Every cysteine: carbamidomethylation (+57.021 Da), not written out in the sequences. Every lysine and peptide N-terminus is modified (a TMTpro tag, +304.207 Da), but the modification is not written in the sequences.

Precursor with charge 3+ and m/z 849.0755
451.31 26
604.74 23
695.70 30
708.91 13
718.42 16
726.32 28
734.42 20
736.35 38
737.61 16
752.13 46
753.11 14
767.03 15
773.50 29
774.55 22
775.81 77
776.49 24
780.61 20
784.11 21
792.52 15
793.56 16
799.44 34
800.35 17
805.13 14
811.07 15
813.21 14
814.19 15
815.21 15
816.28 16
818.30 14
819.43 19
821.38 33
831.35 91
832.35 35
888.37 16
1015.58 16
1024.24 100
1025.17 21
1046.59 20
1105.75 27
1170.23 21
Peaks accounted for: 799.44 [y6], 1046.59 [b7], 695.70 [b10++], 752.13 [b11++], 1024.24 [b15++], 1105.75 [b16++], 1170.23 [b17++], 800.35 [y6 isotope]
Putative peptide: EGDIITLTNQIDENWYEGM [60%]
Measured neutral mass: 2544.205 Da

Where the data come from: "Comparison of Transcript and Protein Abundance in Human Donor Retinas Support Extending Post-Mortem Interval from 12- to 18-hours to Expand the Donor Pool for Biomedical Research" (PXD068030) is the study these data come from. In terms of species, the sample is from Homo sapiens. The study tested whether extending the post-mortem interval from 12 to 18 hours changes transcript and protein abundance in human donor retinas. Paired eyes from 7 donors were used: the right eye retina was preserved at 12 hours and the left eye at 18 hours. Proteins were measured by TMTpro 16-plex quantitative proteomics, with all samples in one multiplex split into high-pH fractions. Proteolytic enzyme: trypsin. The peptide ions were fragmented by CID; the mass spectrometer was Orbitrap Eclipse. Fragment m/z values are accurate only to about 0.5.